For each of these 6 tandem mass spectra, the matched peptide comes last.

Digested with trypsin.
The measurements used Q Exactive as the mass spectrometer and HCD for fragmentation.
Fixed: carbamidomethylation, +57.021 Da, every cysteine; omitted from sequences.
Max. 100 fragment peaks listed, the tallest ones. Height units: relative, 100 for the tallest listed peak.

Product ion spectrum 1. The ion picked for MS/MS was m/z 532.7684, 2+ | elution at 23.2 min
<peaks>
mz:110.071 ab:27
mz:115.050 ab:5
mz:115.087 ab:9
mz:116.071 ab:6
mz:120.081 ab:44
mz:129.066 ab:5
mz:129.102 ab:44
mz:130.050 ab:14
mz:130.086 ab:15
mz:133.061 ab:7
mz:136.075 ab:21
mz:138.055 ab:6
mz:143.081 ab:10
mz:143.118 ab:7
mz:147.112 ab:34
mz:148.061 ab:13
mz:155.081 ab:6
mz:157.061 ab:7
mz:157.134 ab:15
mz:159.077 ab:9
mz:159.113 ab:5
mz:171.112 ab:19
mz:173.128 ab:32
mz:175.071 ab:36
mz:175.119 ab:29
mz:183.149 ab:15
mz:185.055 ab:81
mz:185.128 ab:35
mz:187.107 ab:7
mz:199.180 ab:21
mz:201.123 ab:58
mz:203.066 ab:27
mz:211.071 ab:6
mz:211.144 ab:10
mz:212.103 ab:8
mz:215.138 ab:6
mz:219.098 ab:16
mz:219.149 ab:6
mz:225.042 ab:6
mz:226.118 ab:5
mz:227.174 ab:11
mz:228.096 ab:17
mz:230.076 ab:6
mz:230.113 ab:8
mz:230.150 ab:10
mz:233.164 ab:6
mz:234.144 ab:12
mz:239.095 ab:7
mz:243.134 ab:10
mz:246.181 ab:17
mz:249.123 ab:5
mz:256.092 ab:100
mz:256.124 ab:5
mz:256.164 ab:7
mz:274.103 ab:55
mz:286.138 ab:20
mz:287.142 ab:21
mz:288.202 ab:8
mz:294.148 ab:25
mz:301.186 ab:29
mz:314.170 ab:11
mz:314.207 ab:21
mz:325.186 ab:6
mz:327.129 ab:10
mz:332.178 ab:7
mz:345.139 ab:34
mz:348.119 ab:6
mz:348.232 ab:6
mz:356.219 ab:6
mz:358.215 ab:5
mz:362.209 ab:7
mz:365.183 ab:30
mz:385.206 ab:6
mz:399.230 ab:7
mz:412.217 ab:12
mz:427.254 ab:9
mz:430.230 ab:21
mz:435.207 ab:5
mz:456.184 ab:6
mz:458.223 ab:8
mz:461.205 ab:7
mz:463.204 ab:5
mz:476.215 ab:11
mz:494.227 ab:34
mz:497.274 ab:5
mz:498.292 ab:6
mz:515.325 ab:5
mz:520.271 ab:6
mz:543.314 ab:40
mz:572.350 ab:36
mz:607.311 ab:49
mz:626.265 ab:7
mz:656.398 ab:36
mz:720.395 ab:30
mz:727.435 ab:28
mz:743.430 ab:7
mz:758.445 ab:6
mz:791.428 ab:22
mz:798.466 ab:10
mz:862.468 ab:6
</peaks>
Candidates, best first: {"DSAALIEAM(ox)K": "99%"}
Modified residues: oxidation on M9; Formula: C44H77N11O17S; Theoretical neutral mass: 1063.5220 Da; Error: +0.3 ppm
Peaks accounted for: 147.112 y1 | 294.148 y2 | 365.183 y3 | 494.227 y4 | 607.311 y5 | 720.395 y6 | 791.428 y7 | 862.468 y8 | 203.066 b2 | 274.103 b3 | 345.139 b4 | 458.223 b5 | 129.102 y1-H2O | 130.086 y1-NH3 | 230.150 y2-CH4SO | 301.186 y3-CH4SO | 476.215 y4-H2O | 543.314 y5-CH4SO | 656.398 y6-CH4SO | 727.435 y7-CH4SO | 798.466 y8-CH4SO | 185.055 b2-H2O | 256.092 b3-H2O | 327.129 b4-H2O | 175.071 a2 | 430.230 a5 | 212.103 internal SAA-H2O | 230.113 internal SAA | 256.164 internal AAL | 314.170 internal IEA | 348.119 internal EAM(ox) | 356.219 internal LIE | 427.254 internal ALIE | 461.205 internal IEAM(ox)

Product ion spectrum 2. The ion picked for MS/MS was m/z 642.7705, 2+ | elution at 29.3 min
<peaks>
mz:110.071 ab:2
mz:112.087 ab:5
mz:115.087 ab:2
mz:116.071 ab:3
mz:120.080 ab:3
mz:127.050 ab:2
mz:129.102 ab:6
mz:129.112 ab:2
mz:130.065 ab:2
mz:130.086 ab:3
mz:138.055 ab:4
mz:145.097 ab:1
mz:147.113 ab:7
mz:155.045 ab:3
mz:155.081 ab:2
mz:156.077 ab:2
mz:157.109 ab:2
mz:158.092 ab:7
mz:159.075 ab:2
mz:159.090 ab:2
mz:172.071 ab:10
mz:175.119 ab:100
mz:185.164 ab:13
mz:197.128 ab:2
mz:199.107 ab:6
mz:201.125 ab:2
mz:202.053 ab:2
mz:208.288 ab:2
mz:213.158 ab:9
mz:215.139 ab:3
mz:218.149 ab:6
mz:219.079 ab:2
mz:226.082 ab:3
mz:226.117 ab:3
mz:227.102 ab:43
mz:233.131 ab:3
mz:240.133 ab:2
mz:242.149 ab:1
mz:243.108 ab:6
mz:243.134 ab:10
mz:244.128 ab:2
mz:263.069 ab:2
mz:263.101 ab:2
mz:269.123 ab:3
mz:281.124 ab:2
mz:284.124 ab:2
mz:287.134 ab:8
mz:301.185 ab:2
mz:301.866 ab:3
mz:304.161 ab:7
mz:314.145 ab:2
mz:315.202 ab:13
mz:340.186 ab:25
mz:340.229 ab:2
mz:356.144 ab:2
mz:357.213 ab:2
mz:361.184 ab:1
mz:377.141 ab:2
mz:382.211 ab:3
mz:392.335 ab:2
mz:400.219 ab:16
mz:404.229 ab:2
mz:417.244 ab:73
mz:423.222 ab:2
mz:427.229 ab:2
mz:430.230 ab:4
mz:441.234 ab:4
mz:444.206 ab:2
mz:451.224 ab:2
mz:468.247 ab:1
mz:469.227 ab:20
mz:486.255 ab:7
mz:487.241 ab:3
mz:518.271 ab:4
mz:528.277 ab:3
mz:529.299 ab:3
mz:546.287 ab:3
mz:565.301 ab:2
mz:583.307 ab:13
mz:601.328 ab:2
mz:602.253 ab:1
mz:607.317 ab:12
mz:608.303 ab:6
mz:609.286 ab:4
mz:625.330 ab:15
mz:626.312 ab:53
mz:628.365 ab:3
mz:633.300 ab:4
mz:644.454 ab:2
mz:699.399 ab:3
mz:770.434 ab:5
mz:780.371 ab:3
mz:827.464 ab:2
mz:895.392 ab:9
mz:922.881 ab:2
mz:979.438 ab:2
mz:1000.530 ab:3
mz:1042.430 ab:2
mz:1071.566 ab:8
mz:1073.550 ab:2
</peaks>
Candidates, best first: {"GNAM(ox)DFDNWAK": "90%"}
Modified residues: oxidation on M4; Formula: C55H77N15O19S; Theoretical neutral mass: 1283.5241 Da; Error: +1.8 ppm
Peaks accounted for: 147.113 y1 | 218.149 y2 | 404.229 y3 | 518.271 y4 | 633.300 y5 | 780.371 y6 | 895.392 y7 | 1042.430 y8 | 172.071 b2 | 243.108 b3 | 129.102 y1-H2O | 130.086 y1-NH3 | 201.125 y2-NH3 | 155.045 b2-NH3 | 226.082 b3-NH3 | 120.080 immonium F | 159.090 immonium W

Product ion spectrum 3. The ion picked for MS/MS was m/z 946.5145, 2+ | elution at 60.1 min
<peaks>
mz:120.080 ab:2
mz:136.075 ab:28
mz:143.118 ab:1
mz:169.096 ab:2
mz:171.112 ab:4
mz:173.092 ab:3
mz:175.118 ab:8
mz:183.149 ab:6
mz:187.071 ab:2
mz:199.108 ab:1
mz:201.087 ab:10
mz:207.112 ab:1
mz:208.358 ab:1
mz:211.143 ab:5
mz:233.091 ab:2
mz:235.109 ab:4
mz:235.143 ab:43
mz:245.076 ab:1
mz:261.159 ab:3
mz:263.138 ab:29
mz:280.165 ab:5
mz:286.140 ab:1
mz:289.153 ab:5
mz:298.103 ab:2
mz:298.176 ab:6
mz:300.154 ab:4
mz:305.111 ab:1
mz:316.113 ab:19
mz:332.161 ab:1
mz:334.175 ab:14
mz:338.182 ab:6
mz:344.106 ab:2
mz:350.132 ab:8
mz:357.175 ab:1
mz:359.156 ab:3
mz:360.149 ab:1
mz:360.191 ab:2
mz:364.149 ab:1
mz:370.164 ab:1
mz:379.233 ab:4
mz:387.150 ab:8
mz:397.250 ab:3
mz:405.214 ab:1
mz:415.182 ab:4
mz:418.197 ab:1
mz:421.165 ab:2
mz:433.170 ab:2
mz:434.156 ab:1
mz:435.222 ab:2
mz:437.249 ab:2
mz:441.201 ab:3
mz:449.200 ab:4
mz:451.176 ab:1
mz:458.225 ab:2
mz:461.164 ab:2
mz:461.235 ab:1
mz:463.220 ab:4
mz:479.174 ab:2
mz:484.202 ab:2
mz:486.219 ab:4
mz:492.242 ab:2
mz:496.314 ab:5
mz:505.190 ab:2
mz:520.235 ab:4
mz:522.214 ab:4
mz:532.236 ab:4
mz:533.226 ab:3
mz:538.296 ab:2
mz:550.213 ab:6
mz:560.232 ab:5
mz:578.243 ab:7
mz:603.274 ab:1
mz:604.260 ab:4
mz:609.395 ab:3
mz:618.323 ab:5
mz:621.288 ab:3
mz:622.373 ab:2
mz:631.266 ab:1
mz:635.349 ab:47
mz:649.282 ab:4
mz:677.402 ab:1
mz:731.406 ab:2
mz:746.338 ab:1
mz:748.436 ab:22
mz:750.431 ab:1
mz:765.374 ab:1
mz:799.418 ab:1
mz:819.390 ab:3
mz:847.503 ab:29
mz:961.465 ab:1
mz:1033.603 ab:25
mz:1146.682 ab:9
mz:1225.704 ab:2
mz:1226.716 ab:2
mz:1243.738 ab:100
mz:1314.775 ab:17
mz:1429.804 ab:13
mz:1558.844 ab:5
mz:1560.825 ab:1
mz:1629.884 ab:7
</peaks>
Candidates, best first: {"YVAEDAPLSVVLPTVYR": "99%"}
Modified residues: none; Formula: C88H138N20O26; Theoretical neutral mass: 1891.0091 Da; Error: +2.8 ppm
Peaks accounted for: 175.118 y1 | 338.182 y2 | 437.249 y3 | 538.296 y4 | 635.349 y5 | 748.436 y6 | 847.503 y7 | 1033.603 y9 | 1146.682 y10 | 1243.738 y11 | 622.373 y11++ | 1314.775 y12 | 1429.804 y13 | 1558.844 y14 | 1629.884 y15 | 263.138 b2 | 334.175 b3 | 463.220 b4 | 578.243 b5 | 649.282 b6 | 746.338 b7 | 618.323 y5-NH3 | 731.406 y6-NH3 | 1226.716 y11-NH3 | 560.232 b5-H2O | 631.266 b6-H2O | 235.143 a2 | 435.222 a4 | 621.288 a6 | 143.118 internal VA-CO | 169.096 internal AP | 171.112 internal VA | 173.092 internal AE-CO | 183.149 internal PL-CO | 187.071 internal DA | 199.108 internal PT | 201.087 internal AE | 211.143 internal PL | 245.076 internal ED | 280.165 internal PLS-H2O | 298.103 internal AED-H2O | 298.176 internal PLS | 300.154 internal VAE | 316.113 internal AED | 387.150 internal AEDA | 415.182 internal VAED | 461.235 internal PTVY | 496.314 internal PLSVV | 609.395 internal PLSVVL | 136.075 immonium Y

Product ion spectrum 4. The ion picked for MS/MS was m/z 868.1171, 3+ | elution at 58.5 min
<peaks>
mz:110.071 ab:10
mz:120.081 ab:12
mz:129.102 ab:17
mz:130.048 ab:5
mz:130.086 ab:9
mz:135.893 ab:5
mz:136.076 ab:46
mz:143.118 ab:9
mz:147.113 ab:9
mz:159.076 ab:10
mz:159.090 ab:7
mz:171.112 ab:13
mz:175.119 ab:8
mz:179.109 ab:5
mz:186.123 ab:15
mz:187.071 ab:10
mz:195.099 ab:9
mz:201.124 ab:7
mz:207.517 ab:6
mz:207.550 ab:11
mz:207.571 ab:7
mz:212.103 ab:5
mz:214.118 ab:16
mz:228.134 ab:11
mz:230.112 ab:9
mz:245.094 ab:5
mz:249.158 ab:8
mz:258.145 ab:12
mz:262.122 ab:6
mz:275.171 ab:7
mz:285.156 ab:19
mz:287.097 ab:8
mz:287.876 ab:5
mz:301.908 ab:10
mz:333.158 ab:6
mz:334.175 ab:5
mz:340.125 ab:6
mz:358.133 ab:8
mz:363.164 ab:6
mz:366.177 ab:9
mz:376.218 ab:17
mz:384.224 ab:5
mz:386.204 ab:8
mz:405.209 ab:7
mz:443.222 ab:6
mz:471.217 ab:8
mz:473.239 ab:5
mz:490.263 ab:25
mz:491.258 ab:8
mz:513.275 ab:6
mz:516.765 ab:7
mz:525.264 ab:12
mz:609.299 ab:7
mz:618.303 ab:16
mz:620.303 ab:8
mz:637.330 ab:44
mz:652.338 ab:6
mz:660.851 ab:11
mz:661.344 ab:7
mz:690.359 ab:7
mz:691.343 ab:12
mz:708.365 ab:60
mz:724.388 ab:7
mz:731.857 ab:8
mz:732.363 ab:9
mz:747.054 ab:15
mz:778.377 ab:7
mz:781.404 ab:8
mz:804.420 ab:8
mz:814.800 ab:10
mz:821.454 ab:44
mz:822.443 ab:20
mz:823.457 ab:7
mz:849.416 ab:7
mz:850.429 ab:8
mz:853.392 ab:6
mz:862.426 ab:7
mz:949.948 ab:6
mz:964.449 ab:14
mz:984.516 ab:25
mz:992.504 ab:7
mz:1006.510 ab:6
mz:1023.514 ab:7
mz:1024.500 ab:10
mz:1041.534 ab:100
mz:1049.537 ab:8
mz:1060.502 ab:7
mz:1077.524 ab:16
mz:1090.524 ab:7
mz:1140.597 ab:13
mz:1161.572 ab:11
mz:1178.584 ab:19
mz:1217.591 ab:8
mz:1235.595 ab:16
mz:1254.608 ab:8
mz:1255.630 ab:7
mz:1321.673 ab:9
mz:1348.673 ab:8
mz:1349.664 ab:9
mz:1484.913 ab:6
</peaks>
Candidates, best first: {"ADGNLQLHDITGLNVGYLAFNTQK": "99%"}
Modified residues: none; Formula: C115H180N32O37; Theoretical neutral mass: 2601.3187 Da; Error: +4.1 ppm
Peaks accounted for: 147.113 y1 | 275.171 y2 | 376.218 y3 | 490.263 y4 | 637.330 y5 | 708.365 y6 | 821.454 y7 | 984.516 y8 | 1041.534 y9 | 1140.597 y10 | 187.071 b2 | 358.133 b4 | 471.217 b5 | 849.416 b8 | 964.449 b9 | 1077.524 b10 | 1178.584 b11 | 1235.595 b12 | 618.303 b12++ | 1348.673 b13 | 731.857 b14++ | 781.404 b15++ | 129.102 y1-H2O | 130.086 y1-NH3 | 258.145 y2-NH3 | 473.239 y4-NH3 | 620.303 y5-NH3 | 690.359 y6-H2O | 691.343 y6-NH3 | 804.420 y7-NH3 | 1023.514 y9-H2O | 1024.500 y9-NH3 | 340.125 b4-H2O | 1060.502 b10-NH3 | 1161.572 b11-NH3 | 1217.591 b12-H2O | 609.299 b12-H2O++ | 159.076 a2 | 443.222 a5 | 1049.537 a10 | 862.426 precursor-NH3+++ | 143.118 internal GL-CO | 171.112 internal GL | 186.123 internal NV-CO | 212.103 internal TQ-H2O | 214.118 internal NV | 228.134 internal NL | 230.112 internal TQ | 285.156 internal GNL | 287.097 internal DGN | 334.175 internal GYL | 363.164 internal FNT | 366.177 internal LHD | 384.224 internal GLNV | 386.204 internal TGLN | 110.071 immonium H | 120.081 immonium F | 136.076 immonium Y | 732.363 b14++ isotope

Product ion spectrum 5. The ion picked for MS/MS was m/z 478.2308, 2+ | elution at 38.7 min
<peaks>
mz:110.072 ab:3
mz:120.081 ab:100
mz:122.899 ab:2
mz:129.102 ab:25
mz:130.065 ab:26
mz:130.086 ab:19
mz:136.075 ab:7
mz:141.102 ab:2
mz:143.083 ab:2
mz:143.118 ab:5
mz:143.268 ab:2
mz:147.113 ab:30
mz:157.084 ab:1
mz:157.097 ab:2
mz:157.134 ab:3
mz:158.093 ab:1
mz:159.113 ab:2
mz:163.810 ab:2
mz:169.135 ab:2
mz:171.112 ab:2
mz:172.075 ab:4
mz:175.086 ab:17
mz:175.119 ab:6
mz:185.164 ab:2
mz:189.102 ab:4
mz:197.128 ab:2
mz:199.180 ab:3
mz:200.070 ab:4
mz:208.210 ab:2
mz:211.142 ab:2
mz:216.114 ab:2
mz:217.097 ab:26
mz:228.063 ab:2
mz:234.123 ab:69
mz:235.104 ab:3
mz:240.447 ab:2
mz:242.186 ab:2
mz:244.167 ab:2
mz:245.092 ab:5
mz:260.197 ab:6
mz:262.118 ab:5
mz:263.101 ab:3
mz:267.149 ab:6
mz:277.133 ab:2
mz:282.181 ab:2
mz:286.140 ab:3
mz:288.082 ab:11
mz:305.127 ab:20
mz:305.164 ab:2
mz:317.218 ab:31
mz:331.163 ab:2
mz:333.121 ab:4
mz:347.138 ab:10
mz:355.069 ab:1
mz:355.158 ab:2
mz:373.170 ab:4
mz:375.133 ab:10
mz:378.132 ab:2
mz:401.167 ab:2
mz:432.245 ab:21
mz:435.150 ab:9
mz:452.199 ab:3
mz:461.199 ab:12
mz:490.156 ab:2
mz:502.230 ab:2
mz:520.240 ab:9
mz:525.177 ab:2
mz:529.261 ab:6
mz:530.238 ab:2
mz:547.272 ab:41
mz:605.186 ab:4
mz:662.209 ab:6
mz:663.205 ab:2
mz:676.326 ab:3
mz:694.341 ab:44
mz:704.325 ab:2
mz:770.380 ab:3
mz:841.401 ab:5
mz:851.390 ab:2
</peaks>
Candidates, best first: {"NFFDDGLK": "99%"}
Modified residues: none; Formula: C44H62N10O14; Theoretical neutral mass: 954.4447 Da; Error: +2.5 ppm
Peaks accounted for: 147.113 y1 | 260.197 y2 | 317.218 y3 | 432.245 y4 | 547.272 y5 | 694.341 y6 | 841.401 y7 | 262.118 b2 | 129.102 y1-H2O | 130.086 y1-NH3 | 242.186 y2-H2O | 529.261 y5-H2O | 676.326 y6-H2O | 245.092 b2-NH3 | 234.123 a2 | 143.118 internal GL-CO | 171.112 internal GL | 263.101 internal FD | 286.140 internal DGL | 288.082 internal DDG | 378.132 internal FDD | 401.167 internal DDGL | 435.150 internal FDDG | 120.081 immonium F

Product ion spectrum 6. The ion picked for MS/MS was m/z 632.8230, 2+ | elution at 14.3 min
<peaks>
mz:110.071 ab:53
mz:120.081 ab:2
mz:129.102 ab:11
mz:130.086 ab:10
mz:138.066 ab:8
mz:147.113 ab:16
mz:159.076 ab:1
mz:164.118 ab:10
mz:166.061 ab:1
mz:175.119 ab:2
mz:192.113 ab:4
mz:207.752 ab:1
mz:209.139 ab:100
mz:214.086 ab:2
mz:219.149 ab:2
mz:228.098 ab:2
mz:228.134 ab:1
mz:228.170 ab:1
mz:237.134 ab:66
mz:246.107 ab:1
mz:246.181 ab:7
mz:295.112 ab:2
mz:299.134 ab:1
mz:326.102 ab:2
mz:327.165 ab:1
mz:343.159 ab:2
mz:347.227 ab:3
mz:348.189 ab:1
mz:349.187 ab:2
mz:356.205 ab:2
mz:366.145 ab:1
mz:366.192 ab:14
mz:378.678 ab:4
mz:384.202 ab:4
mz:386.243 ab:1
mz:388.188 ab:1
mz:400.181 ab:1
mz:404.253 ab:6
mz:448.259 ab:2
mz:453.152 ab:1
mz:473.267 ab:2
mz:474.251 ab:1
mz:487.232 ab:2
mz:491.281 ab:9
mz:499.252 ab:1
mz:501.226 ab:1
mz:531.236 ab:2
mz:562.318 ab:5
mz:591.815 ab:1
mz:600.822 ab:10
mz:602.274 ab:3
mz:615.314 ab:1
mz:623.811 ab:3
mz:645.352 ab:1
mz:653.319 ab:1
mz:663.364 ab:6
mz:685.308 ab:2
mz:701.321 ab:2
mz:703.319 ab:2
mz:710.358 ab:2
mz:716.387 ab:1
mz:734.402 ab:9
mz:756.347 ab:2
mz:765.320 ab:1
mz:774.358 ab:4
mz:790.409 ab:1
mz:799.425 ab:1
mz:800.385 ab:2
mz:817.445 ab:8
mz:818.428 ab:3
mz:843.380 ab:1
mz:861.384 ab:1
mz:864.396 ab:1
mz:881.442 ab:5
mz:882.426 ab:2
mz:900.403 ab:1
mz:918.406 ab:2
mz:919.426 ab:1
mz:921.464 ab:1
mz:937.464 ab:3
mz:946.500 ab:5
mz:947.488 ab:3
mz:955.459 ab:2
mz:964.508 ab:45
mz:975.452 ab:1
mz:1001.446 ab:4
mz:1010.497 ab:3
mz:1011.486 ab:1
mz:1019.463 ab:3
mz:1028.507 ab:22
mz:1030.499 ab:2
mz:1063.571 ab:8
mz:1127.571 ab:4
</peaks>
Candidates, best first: {"HVFM(ox)ATASGTVK": "99%"}
Modified residues: oxidation on M4; Formula: C55H89N15O17S; Theoretical neutral mass: 1263.6282 Da; Error: +2.6 ppm
Peaks accounted for: 147.113 y1 | 246.181 y2 | 347.227 y3 | 404.253 y4 | 491.281 y5 | 562.318 y6 | 663.364 y7 | 734.402 y8 | 881.442 y9 | 1028.507 y10 | 1127.571 y11 | 237.134 b2 | 384.202 b3 | 531.236 b4 | 602.274 b5 | 703.319 b6 | 774.358 b7 | 861.384 b8 | 918.406 b9 | 1019.463 b10 | 129.102 y1-H2O | 130.086 y1-NH3 | 228.170 y2-H2O | 386.243 y4-H2O | 473.267 y5-H2O | 474.251 y5-NH3 | 645.352 y7-H2O | 716.387 y8-H2O | 964.508 y10-CH4SO | 1010.497 y10-H2O | 1011.486 y10-NH3 | 1063.571 y11-CH4SO | 366.192 b3-H2O | 685.308 b6-H2O | 343.159 b6-H2O++ | 710.358 b7-CH4SO | 756.347 b7-H2O | 378.678 b7-H2O++ | 843.380 b8-H2O | 900.403 b9-H2O | 955.459 b10-CH4SO | 1001.446 b10-H2O | 501.226 b10-H2O++ | 209.139 a2 | 356.205 a3 | 600.822 precursor-CH4SO++ | 623.811 precursor-H2O++ | 159.076 internal AS | 228.098 internal SGT-H2O | 246.107 internal SGT | 295.112 internal FM(ox) | 366.145 internal FM(ox)A | 110.071 immonium H | 120.081 immonium F